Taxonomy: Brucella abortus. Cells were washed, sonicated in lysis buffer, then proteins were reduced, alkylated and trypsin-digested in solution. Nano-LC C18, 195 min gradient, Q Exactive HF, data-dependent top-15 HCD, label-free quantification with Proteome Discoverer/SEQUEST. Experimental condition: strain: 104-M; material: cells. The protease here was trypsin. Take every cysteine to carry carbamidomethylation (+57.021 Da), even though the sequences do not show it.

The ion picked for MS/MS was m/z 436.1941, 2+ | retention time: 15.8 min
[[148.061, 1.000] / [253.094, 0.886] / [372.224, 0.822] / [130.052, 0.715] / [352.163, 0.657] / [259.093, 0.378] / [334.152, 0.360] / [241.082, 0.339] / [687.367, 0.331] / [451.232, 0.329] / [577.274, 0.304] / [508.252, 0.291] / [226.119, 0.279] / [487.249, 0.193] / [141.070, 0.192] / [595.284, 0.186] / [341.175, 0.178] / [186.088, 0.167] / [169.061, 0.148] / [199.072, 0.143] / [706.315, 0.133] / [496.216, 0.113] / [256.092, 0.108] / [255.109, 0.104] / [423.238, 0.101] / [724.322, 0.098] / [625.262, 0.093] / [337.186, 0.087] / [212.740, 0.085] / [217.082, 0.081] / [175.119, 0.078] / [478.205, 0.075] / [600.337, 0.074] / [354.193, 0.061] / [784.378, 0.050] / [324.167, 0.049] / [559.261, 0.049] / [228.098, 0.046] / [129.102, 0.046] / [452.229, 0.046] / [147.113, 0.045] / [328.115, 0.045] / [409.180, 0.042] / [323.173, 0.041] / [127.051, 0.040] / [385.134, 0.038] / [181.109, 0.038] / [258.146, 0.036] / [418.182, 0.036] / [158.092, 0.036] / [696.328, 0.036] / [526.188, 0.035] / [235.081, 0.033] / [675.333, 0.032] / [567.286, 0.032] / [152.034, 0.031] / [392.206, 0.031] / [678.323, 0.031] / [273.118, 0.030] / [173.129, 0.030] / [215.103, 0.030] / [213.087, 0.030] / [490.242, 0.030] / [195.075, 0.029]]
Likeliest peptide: HDVVGSEE
Match probability: 0.99
Modifications: none | Molecular formula: C35H54N10O16 | Precursor error: +2.0 ppm | Backbone bonds with an ion: 6 of 7 | Source protein: Small ribosomal subunit protein uS5 (rpsE, Q57CS5) | Protein positions: 179-186 | Precursor neutral mass: 870.374 Da | Order not shown by the fragments: H1-D2
Fragment annotation: y(1) 148.061; b(2) 253.094; b(3) 352.163; b(4) 451.232; b(4)++ 226.119; b(5) 508.252; b(6) 595.284; b(7) 724.322; y(1)-H2O 130.052; y(2)-H2O 259.093; b(2)-H2O 235.081; b(3)-H2O 334.152; b(5)-H2O 490.242; b(6)-H2O 577.274; b(7)-H2O 706.315; a(3) 324.167; a(4) 423.238; a(6) 567.286; a(7) 696.328; int(SE-H2O) 199.072; int(DV) 215.103; int(SE) 217.082
Apparently also in the isolation window: ANSLDPQK, 2+, precursor 436.73. Ions: y(1) 147.113; b(2) 186.088; b(3) 273.118; y(3) 372.224; y(4) 487.249; y(5) 600.337; y(6) 687.367